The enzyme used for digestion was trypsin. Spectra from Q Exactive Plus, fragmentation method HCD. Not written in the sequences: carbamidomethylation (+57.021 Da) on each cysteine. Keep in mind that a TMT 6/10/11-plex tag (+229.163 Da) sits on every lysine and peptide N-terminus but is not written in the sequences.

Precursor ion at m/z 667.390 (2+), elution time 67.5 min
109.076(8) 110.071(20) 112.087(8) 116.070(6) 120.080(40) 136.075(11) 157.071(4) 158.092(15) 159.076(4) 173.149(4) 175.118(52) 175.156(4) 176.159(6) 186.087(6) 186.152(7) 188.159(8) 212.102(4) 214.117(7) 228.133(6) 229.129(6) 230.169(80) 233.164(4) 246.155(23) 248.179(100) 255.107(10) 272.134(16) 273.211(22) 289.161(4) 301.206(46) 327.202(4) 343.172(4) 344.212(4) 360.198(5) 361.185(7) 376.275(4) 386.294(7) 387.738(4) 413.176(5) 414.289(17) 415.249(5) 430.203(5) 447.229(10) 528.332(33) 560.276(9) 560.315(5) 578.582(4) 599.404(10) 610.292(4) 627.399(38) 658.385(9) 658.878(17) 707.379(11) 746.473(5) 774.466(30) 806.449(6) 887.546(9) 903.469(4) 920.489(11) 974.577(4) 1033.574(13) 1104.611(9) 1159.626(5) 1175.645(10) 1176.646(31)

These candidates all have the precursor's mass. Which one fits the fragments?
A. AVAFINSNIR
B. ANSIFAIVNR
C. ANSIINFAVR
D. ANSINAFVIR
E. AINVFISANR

It's E: AINVFISANR. Matches among the b and y ions: 3 for A, 5 for B, 4 for C, 4 for D and 16 for E.

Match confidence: 99%
Explained peaks:
112.087: Imm-R-NH3
120.080: Imm-F
158.092: y1-NH3
159.076: internal-SA
175.118: y1
186.087: internal-AN
214.117: internal-NV
228.133: internal-IN
230.169: tag ion
272.134: y2-NH3
273.211: a1
289.161: y2
301.206: b1
327.202: internal-INV
343.172: y3-NH3
360.198: y3
361.185: internal-NVF
386.294: a2
414.289: b2
430.203: y4-NH3
447.229: y4
528.332: b3
560.315: y5
599.404: a4
627.399: b4
658.385: precursor-H2O++
658.878: precursor-NH3++
707.379: y6
746.473: a5
774.466: b5
806.449: y7
887.546: b6
903.469: y8-NH3
920.489: y8
974.577: b7
1033.574: y9